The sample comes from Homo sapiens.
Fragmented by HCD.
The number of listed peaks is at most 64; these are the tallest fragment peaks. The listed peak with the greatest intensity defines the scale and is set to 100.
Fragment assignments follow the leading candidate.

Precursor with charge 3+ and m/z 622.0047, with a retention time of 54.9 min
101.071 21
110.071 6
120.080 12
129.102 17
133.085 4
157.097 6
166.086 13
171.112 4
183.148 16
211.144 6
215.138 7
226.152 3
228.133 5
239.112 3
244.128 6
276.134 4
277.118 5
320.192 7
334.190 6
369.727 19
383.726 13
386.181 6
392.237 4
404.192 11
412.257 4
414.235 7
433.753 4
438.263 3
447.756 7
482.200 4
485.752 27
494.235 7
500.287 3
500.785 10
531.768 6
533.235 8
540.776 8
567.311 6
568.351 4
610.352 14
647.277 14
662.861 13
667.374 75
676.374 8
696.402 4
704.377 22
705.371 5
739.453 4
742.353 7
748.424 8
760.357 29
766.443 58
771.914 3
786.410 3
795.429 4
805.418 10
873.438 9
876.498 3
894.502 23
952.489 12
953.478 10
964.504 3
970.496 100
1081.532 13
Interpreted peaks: y1 (166.086), y3 (404.192), y4 (533.235), y5 (647.277), y6 (760.357), y7 (873.438), y8 (970.496), y8²⁺ (485.752), b4 (414.235), b6 (610.352), b7 (667.374), b7²⁺ (334.190), b8 (766.443), b8²⁺ (383.726), b9 (894.502), b9²⁺ (447.756), y3-H2O (386.181), y6-H2O (742.353), y8-H2O (952.489), y8-NH3 (953.478), y9-NH3 (1081.532), y9-H2O²⁺ (540.776), b8-H2O (748.424), b9-H2O (876.498), a2 (171.112), int(VG-CO) (129.102), int(VG) (157.097), int(PI-CO) (183.148), int(PI) (211.144), int(PK) (226.152), int(VQ) (228.133), int(HT) (239.112), int(KSPV) (412.257), int(NEHT) (482.200), int(LNEH) (494.235), int(PILNE) (567.311), immonium Q (101.071), immonium H (110.071), immonium F (120.080)
First choice: TPKSPVGVQPILNEHTF (very strong, 99%)
Calculated mass: 1862.9890 Da
Intensity explained: 78%
Species: Homo sapiens
Order taken from the database: T1-S4, P5-V6, H15-T16